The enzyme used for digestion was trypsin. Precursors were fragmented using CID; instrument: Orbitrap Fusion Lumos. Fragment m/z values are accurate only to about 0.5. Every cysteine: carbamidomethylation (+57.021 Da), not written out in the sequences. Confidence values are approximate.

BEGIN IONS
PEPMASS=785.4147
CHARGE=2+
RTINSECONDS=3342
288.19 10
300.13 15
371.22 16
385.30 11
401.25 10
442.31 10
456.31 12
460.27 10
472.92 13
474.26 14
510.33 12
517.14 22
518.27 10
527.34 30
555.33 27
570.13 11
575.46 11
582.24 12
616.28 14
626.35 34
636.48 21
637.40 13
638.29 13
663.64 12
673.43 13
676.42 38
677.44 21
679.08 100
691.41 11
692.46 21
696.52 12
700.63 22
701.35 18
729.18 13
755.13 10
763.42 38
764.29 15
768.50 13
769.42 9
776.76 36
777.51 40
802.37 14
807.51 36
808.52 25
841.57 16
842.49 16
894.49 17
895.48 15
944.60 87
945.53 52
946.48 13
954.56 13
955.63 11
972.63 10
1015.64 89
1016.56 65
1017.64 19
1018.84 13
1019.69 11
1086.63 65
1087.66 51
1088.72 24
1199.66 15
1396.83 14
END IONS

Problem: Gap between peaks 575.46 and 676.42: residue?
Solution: Subtraction gives 100.96, which matches the residue mass of threonine (T) (101.05).

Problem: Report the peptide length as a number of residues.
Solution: A total of 14 residues.

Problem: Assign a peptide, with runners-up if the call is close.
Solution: AVEALAAHMTTWLR 99%

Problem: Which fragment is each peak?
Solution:
1015.64	y8
944.60	y7
1086.63	y9
1016.56	y8 isotope
945.53	y7 isotope
1087.66	y9 isotope
676.42	y5
763.42	b8
776.76	precursor-H2O++
807.51	y6
626.35	b7
527.34	a6
555.33	b6
700.63	y12++
677.44	y5 isotope
894.49	b9
371.22	b4
300.13	b3
1199.66	y10
764.29	b8 isotope
474.26	y3
472.92	y7++
456.31	a5 or y3-H2O
575.46	y4
288.19	y2

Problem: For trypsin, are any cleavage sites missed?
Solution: It has none.